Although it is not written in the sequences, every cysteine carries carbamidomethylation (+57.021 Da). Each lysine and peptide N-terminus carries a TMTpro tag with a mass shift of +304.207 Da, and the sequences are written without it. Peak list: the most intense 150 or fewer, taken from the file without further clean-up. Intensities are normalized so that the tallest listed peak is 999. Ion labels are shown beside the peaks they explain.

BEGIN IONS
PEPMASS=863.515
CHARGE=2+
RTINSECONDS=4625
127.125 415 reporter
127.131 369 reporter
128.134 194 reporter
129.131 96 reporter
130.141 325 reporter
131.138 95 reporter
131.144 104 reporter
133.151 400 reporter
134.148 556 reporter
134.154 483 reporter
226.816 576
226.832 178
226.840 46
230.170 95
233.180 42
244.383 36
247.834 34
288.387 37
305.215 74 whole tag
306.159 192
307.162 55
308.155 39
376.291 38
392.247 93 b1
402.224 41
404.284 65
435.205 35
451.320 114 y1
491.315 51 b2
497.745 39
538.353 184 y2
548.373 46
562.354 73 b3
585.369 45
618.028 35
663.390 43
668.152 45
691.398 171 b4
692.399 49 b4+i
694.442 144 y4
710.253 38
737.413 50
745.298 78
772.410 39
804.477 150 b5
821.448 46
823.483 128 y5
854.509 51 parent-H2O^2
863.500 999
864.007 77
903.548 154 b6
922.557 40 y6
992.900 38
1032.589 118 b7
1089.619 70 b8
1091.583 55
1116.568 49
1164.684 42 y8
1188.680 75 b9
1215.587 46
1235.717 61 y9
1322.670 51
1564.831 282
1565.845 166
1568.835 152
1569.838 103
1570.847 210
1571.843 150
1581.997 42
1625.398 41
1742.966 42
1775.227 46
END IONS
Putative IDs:
* SVAELVEGVSK, probability 0.99
Theoretical neutral mass: 1725.0169 Da
Share of listed intensity explained: 52%
Order not shown by the fragments: none

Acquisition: Proteins were cut into peptides with trypsin. Instrument of acquisition: Orbitrap Fusion Lumos.